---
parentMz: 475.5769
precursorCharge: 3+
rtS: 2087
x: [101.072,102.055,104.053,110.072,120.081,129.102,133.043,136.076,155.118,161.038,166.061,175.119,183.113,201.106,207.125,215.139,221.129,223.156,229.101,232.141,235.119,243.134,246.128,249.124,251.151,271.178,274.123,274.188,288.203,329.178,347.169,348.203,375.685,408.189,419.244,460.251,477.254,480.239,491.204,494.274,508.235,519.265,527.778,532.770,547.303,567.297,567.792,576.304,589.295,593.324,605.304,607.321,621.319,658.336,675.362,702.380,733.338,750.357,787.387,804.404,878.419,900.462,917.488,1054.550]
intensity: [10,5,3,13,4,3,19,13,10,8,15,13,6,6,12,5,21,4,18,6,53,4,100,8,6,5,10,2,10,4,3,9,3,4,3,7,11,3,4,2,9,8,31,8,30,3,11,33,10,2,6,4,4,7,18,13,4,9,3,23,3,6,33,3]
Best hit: C[Carbamidomethyl]LPHLEQAGMLR
Confidence in the match: near certain, 99%
Monoisotopic mass: 1423.7064 Da; Precursor mass error: +1.7 ppm; Intensity explained: 74%; Backbone bonds with an ion: 9 of 11; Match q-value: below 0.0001; Source protein: Ribosome-binding ATPase YchF (ychF, A0A6L9JL34); Taxon: Photorhabdus laumondii; Observed mass: 1423.709 Da; Order not fixed by the main ion series: C1-L2, A8-G9
Peaks accounted for:
101.072 → imm. Q
102.055 → imm. E
104.053 → imm. M
110.072 → imm. H
133.043 → a1
175.119 → y1
207.125 → int(PH-CO)
215.139 → int(LE-CO)
223.156 → int(HL-CO)
235.119 → int(PH)
243.134 → int(LE)
246.128 → a2
251.151 → int(HL)
271.178 → y2-NH3
274.123 → b2
288.203 → y2
348.203 → int(LPH)
375.685 → b6(2+)
419.244 → y3
477.254 → int(PHLE)
480.239 → a4
508.235 → b4
519.265 → y9-NH3(2+)
527.778 → y9(2+)
547.303 → y5
567.297 → y10-H2O(2+)
567.792 → y10-NH3(2+)
576.304 → y10(2+)
593.324 → a5
605.304 → int(PHLEQ)
621.319 → b5
658.336 → y6-NH3
675.362 → y6
750.357 → b6
804.404 → y7
878.419 → b7
900.462 → y8-NH3
917.488 → y8
1054.550 → y9

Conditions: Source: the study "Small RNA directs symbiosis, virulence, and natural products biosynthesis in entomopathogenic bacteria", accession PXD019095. The sample was prepared from Photorhabdus laumondii. Digestion was done with trypsin. The peptides were measured on Q Exactive.